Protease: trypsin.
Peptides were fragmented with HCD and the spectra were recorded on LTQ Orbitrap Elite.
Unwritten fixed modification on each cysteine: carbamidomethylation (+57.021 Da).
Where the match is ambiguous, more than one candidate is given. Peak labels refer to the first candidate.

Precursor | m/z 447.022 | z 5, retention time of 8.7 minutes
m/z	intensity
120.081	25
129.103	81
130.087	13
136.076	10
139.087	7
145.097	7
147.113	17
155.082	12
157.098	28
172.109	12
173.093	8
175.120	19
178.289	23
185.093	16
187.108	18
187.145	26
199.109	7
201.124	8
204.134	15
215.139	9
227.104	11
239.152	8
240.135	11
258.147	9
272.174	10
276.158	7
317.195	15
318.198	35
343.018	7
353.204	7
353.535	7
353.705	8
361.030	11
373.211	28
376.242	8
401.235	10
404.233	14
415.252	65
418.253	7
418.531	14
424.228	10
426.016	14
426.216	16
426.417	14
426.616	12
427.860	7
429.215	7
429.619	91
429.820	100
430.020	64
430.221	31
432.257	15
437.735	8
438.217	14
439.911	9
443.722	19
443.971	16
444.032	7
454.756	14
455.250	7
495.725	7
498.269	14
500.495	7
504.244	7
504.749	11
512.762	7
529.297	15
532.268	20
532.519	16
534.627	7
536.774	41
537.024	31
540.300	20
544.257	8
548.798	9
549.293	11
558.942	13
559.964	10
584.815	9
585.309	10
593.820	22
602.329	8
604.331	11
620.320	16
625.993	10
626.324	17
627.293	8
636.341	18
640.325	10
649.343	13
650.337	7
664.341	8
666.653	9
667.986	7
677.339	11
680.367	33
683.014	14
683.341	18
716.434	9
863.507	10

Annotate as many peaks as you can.
y1 = 147.113; y2 = 276.158; y3 = 373.211; y3(2+) = 187.108; y6 = 716.434; y7 = 863.507; y7(2+) = 432.257; y9(2+) = 529.297; y9(3+) = 353.204; y10(2+) = 593.820; y15(3+) = 625.993; y17(3+) = 683.014; y18(5+) = 429.619; b2 = 185.093; y1-H2O = 129.103; y1-NH3 = 130.087; y2-H2O = 258.147; y10-H2O(2+) = 584.815; y10-NH3(2+) = 585.309; y11-NH3(2+) = 649.343; a2 = 157.098; Imm-F = 120.081; y18(5+) M+1 = 429.820; y18(5+) M+2 = 430.020; y18(5+) M+3 = 430.221; y15(3+) M+1 = 626.324

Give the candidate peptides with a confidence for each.
SPGNEREFQEGHFSKKPEK, firm, 99%